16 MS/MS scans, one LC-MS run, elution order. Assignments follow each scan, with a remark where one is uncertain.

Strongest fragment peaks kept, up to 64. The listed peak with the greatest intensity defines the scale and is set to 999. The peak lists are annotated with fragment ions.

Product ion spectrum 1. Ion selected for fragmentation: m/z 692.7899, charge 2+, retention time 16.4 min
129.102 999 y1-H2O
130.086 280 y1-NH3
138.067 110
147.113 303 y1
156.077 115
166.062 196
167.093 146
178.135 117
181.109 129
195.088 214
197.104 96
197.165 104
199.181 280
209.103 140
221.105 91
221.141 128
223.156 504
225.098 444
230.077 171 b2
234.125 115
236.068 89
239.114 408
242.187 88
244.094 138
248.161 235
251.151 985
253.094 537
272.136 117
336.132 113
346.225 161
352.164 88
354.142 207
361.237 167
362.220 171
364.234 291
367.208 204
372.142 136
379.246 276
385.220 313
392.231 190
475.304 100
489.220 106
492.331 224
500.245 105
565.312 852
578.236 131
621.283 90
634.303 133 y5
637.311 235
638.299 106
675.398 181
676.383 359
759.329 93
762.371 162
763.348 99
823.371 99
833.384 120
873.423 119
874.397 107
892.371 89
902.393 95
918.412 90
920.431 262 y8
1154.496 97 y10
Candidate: DNSM[Oxidation]SAQTQEEK isolated at M+1
Posterior probability: 90%

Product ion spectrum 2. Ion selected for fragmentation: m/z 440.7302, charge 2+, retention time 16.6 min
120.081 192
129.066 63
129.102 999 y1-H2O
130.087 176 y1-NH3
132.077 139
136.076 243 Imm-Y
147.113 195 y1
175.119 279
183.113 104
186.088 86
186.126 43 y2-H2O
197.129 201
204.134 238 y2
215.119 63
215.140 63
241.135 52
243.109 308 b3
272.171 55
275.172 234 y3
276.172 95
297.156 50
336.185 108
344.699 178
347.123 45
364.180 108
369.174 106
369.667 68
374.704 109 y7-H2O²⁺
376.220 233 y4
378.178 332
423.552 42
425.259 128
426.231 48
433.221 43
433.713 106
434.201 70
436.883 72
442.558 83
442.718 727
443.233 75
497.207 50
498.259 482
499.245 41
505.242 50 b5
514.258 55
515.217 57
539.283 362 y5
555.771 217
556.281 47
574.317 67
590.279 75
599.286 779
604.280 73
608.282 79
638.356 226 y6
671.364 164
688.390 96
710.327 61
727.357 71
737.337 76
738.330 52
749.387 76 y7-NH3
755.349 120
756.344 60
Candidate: GGQVYTAGK
Posterior probability: 99%

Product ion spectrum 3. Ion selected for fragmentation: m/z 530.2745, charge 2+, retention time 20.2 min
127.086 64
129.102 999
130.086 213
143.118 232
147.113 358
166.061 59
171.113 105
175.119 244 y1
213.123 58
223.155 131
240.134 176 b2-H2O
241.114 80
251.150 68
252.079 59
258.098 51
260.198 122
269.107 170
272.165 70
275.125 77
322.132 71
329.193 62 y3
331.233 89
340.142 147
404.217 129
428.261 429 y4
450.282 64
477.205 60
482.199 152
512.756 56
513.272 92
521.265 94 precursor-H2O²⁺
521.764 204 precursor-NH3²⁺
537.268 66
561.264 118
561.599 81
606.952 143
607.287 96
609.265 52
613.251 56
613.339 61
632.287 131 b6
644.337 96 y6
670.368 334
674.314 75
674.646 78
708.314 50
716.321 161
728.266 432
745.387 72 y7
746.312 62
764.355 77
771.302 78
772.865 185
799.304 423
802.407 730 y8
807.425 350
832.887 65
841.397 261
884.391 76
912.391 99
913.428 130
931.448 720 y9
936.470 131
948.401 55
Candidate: KEGTTDVGPR
Posterior probability: 99%

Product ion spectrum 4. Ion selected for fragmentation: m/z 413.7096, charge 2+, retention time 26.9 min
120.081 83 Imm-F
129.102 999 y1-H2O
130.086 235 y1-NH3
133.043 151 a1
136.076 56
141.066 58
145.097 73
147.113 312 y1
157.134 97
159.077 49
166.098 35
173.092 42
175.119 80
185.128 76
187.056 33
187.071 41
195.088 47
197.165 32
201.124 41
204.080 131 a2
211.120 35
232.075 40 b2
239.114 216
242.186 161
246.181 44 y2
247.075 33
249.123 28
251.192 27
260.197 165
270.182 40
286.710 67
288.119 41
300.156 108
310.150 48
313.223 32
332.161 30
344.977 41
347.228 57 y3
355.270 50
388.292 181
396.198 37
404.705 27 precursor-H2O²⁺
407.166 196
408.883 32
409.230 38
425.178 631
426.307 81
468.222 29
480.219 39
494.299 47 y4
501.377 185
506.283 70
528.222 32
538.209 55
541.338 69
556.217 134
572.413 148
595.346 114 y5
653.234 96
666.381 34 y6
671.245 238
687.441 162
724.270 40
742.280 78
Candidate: C[Carbamidomethyl]ATFTVK
Posterior probability: 99%

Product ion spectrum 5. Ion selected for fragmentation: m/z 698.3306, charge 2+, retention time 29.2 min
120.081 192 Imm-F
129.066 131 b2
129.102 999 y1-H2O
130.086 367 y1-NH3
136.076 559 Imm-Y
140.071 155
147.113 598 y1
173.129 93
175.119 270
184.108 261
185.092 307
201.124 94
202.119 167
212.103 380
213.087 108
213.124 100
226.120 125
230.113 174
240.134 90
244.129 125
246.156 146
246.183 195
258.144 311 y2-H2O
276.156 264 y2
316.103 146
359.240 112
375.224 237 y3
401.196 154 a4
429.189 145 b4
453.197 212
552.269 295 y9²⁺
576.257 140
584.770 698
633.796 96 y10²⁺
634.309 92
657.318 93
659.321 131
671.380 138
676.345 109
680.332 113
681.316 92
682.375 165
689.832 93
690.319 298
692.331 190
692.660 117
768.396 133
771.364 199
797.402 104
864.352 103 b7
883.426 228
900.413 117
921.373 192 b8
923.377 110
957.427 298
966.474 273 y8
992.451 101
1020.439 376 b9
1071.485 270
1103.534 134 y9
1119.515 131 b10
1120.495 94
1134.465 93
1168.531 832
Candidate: GAYHC[Carbamidomethyl]QFGVVEK isolated at M+1
Posterior probability: 99%

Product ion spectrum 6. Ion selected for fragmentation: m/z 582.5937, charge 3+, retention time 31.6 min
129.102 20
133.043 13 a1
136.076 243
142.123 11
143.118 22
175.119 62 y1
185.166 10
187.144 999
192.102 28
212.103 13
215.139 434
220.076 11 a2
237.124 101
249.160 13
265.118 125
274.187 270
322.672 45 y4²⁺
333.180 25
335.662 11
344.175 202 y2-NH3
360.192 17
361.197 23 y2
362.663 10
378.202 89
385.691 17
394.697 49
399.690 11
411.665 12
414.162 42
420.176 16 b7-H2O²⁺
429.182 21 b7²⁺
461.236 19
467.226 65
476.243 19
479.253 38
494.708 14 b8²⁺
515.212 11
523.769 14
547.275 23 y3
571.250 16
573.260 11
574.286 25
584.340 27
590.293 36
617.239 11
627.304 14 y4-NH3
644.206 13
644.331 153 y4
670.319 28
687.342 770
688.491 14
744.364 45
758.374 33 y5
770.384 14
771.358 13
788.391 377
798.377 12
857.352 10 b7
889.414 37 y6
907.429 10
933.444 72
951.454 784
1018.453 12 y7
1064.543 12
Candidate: C[Carbamidomethyl]SHTNKEMNPWWR
Posterior probability: 90%

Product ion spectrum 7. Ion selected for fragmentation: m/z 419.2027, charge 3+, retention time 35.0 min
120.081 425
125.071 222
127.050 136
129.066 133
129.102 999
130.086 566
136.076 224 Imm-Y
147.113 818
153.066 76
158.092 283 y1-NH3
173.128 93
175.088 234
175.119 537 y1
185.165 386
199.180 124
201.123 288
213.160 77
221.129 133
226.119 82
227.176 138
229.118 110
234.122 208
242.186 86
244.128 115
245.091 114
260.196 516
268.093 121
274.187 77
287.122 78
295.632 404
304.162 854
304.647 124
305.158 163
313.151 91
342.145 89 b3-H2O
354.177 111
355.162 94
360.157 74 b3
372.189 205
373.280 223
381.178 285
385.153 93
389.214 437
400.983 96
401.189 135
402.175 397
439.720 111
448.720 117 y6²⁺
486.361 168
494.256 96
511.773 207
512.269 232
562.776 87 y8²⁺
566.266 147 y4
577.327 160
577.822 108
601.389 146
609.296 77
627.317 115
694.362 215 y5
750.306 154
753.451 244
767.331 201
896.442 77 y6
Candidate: MDLW[Oxidation]KNNYR
Posterior probability: 40%

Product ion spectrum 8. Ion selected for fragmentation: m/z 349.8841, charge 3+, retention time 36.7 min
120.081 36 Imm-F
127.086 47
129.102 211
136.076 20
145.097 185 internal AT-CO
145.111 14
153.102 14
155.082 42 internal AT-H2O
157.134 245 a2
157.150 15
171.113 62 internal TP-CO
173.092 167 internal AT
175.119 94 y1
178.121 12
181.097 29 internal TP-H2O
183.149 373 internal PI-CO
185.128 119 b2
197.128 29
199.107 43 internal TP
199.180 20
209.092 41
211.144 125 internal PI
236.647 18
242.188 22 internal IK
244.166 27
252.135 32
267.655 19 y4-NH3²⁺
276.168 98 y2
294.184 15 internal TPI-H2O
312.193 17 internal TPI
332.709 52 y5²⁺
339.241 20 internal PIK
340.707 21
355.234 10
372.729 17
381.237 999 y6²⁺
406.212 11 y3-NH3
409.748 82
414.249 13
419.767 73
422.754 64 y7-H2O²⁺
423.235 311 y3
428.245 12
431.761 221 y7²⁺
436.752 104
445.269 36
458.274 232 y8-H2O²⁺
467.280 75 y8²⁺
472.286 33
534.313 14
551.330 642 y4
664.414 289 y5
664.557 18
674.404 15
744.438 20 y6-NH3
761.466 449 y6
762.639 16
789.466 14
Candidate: LATPIKFTR isolated at M+1
Posterior probability: 99%

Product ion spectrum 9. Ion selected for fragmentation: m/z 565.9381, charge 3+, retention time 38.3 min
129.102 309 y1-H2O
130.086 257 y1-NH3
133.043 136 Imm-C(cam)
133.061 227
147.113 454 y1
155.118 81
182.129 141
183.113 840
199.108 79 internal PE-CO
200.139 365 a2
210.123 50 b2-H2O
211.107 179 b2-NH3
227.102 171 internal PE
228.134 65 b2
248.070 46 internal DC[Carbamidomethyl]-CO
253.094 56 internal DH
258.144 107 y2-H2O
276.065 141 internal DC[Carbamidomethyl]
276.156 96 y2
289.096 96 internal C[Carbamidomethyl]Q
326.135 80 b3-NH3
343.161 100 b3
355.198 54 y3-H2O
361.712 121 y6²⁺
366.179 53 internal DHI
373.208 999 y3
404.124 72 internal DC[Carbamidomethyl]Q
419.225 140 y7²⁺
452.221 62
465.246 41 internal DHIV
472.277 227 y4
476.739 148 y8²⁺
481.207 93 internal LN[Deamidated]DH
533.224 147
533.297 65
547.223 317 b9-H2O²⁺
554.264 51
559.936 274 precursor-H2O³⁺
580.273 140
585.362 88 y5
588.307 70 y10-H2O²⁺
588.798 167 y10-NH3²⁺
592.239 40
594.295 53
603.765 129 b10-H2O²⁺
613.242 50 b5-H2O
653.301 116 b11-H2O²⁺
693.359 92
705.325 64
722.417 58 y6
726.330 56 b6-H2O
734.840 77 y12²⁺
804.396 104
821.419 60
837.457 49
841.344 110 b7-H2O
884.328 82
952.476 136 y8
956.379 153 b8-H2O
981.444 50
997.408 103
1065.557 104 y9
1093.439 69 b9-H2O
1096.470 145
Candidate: QVDC[Carbamidomethyl]QLN[Deamidated]DHIVPEK
Posterior probability: 99%

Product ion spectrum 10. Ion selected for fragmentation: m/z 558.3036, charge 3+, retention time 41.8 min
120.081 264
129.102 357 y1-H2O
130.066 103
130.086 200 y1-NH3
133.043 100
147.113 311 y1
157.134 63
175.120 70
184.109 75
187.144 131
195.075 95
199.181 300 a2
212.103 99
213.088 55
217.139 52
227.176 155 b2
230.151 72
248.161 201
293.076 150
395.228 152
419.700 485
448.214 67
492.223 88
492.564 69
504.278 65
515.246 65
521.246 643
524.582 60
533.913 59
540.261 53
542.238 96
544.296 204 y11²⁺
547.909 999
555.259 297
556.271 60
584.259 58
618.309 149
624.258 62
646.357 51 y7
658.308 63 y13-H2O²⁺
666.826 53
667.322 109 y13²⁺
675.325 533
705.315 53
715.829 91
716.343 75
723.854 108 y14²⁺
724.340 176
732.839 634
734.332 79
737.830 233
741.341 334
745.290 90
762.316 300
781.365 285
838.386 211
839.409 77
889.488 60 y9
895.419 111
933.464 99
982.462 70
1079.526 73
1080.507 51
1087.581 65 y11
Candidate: IIIMDPTN[Deamidated]KGVGGTQK
Posterior probability: 65%

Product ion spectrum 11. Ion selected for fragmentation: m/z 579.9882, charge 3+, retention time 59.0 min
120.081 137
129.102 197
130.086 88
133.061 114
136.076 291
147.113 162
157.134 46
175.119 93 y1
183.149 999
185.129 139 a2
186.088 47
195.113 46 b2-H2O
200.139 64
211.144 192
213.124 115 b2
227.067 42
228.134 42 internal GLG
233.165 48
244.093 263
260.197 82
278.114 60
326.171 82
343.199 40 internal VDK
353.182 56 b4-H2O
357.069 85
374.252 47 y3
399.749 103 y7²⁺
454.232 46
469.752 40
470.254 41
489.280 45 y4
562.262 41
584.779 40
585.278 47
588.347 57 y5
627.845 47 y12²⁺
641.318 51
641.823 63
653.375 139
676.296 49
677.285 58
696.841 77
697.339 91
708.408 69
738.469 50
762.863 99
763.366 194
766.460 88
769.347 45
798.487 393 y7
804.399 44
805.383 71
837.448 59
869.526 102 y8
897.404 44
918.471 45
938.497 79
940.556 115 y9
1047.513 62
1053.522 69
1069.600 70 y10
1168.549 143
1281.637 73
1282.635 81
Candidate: [Acetyl]-VATGLGQEAAPLVDKAR
Posterior probability: 85%

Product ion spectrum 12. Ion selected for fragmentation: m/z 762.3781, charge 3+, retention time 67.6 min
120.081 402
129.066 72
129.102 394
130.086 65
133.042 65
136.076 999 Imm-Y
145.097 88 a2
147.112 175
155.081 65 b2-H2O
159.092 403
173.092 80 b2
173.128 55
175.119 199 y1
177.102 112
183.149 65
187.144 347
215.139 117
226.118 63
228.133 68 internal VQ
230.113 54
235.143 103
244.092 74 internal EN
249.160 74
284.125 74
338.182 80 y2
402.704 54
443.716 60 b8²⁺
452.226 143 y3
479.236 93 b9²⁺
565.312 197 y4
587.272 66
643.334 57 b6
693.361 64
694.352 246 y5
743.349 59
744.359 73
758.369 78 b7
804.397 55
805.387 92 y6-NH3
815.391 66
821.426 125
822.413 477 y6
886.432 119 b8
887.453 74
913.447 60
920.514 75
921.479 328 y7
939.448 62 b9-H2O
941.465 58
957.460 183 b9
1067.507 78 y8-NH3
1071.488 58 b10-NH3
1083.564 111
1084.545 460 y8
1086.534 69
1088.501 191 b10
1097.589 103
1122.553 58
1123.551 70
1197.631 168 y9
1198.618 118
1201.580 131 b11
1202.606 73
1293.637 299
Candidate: ATKENVDQAMIYVQQ[Deamidated]INYR
Posterior probability: 90%
Runners-up: ATKENVDQAMIYVQ[Deamidated]QINYR 5%

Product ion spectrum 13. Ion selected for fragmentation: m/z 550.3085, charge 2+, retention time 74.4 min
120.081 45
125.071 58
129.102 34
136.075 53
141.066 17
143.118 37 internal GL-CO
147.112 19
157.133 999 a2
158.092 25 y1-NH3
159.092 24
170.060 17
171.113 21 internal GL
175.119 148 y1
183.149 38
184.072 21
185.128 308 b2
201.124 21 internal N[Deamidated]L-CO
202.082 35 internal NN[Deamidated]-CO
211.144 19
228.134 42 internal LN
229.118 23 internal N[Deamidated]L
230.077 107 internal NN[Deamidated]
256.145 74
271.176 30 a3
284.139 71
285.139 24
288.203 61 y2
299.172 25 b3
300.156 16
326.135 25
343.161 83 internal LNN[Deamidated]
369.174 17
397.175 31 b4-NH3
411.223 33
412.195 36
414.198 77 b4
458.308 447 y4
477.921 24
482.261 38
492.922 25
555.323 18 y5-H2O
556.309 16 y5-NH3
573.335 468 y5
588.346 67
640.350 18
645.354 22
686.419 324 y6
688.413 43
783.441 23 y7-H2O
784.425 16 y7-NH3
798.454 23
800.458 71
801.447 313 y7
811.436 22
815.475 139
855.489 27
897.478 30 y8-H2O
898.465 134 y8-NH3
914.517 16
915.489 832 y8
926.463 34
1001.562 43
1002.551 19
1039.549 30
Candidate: ALNN[Deamidated]LDGLLR
Posterior probability: 80%
Runners-up: ALN[Deamidated]NLDGLLR 15%

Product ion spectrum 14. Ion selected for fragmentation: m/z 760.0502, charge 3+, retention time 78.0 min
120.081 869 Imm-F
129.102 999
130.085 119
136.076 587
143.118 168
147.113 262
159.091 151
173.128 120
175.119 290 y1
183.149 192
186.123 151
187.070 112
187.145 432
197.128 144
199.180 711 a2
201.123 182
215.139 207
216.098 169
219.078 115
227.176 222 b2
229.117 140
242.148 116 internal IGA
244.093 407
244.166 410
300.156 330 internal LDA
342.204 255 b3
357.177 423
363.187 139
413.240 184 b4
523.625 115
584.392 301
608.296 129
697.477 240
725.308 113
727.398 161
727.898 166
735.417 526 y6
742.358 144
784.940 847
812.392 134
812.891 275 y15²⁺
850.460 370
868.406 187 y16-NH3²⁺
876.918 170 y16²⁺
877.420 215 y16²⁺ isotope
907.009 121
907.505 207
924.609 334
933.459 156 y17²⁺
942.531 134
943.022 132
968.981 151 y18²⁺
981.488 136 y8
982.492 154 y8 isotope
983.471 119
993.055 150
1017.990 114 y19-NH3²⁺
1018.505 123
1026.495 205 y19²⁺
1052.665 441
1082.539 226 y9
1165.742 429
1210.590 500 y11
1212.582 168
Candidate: ILDALQGN[Deamidated]EIGATMDPTKFSR
Posterior probability: 65%
Runners-up: ILDALQ[Deamidated]GNEIGATMDPTKFSR 30%

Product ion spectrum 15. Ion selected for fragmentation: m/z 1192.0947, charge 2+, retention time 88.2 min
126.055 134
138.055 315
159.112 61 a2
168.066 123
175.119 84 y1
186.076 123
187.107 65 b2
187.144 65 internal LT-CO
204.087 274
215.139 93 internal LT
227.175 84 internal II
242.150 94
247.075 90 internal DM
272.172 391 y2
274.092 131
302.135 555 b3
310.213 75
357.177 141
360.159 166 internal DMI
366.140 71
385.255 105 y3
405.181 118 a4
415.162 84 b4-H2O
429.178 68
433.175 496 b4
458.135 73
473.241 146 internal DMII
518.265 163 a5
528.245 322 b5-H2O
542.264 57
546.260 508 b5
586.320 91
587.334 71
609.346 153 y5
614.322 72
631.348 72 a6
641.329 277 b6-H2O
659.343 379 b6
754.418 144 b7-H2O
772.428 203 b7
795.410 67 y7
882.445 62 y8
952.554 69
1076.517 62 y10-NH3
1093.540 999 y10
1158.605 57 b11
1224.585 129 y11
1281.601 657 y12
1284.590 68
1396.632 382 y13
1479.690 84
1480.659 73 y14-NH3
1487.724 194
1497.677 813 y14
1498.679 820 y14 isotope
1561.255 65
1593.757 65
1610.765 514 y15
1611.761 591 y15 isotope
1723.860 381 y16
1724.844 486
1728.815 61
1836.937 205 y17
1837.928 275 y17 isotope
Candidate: SVDMIILLTDGMPNSGESHLPR isolated at M+1
Posterior probability: 99%

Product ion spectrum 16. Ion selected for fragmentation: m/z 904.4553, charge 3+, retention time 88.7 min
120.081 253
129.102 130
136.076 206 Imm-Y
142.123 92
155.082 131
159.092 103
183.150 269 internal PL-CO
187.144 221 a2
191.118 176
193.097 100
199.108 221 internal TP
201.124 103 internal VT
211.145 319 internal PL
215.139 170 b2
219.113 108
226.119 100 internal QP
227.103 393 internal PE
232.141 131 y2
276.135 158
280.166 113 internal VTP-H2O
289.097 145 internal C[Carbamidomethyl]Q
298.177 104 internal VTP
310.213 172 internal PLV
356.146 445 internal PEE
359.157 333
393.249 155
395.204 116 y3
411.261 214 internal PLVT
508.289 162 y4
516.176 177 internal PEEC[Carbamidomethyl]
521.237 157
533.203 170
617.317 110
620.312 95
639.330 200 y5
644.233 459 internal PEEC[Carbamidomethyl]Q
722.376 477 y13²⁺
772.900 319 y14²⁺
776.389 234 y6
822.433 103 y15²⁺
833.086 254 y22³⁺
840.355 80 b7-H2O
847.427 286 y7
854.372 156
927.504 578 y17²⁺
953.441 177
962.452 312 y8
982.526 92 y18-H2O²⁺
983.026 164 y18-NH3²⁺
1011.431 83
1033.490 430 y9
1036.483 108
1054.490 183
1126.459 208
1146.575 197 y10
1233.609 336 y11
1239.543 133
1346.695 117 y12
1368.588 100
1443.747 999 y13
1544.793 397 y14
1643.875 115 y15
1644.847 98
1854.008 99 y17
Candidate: LTPEEC[Carbamidomethyl]QPLVTPLSLADAHMLYGR
Posterior probability: 99%

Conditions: Sample species: Dicentrarchus labrax. Serum proteins run briefly into SDS-PAGE, excised as a single band, trypsin digested; peptides separated by reverse-phase nanoLC (Vanquish Neo) and analysed label-free on an Orbitrap Exploris 480. Conditions of this sample: material: blood serum. Peptides were generated by digestion with trypsin. Recorded on Orbitrap Exploris 480.